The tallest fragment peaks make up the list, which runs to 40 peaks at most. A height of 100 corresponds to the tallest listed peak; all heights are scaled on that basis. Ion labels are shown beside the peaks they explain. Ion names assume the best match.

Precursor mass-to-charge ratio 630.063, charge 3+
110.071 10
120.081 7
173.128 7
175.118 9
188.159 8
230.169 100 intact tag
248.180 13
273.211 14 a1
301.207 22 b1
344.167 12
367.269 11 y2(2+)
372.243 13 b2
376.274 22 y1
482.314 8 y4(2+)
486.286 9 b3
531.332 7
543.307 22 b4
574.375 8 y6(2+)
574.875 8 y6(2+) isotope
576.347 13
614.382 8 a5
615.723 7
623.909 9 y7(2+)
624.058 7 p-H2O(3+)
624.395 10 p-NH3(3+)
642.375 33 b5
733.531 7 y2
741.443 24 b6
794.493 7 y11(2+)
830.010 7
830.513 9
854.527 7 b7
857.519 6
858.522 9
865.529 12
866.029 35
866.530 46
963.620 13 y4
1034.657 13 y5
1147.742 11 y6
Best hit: [TMT6plex]-AANGVVLATEK[TMT6plex]K[TMT6plex], firm
PTMs: a TMT 6/10/11-plex tag on the N-terminus, a TMT 6/10/11-plex tag on K11 and a TMT 6/10/11-plex tag on K12; Molecular formula: C76[13C]12H153N18[15N]3O23; Calculated mass: 1887.1762 Da; Intensity explained: 64%; Cleavages seen: 10 of 11; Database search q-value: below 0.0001; Taxon: Mus musculus; Neutral mass: 1887.167 Da

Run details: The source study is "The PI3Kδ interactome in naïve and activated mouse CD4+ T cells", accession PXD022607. Source species: Mus musculus. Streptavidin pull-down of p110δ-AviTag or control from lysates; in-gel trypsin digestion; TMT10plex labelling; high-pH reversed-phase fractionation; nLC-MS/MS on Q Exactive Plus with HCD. Recorded for this sample: material: CD4+ T cell blasts; extract: streptavidin affinity purification; mixed: p110δ-AviTag vs control pull-down, unstimulated vs TCR-stimulated. The proteins were cleaved with trypsin. Instrument: Q Exactive Plus; fragmentation: HCD.